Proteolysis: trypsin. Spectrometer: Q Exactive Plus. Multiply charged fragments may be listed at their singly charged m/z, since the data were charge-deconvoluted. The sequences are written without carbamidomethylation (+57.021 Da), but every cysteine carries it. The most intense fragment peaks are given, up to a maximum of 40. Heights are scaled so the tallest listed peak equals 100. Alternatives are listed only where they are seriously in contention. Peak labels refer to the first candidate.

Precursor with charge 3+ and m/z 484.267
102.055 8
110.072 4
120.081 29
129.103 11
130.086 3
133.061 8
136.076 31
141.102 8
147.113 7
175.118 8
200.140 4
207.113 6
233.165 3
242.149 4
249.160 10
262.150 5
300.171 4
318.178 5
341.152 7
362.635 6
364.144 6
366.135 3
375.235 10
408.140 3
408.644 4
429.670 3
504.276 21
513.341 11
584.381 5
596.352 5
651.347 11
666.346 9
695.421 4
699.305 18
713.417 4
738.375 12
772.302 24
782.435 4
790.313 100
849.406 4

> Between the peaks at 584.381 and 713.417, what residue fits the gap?
Peak-to-peak difference 129.036; matches glutamate (E), residue mass 129.043.

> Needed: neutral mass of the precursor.
1449.779 Da, obtained as 3 × (m/z − 1.00728).

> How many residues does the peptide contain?
The peptide has 13 residues.

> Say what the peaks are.
* 175.12 = y1 +R
* 262.15 = y2 +S
* 375.24 = y3 +I
* 504.28 = y4 +E
* 651.35 = y5 +F
* 738.38 = y6 +S
* 200.14 = b2 +KA
* 513.34 = b5 +ISI
* 584.38 = b6 +A
* 713.42 = b7 +E
* 849.41 = y7-H2O
* 782.44 = b8-H2O
* 102.06 = imm. E
* 120.08 = imm. F

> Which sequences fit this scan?
  KAISIAESFEISR (very strong, 99%)

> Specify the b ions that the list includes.
b2, b5, b6 and b7.

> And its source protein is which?
Probable malate:quinone oxidoreductase (mqo, A5FGX2), residues 82 to 94.

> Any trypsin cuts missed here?
It contains 1, located after K1.

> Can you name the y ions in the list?
y1, y2, y3, y4, y5 and y6.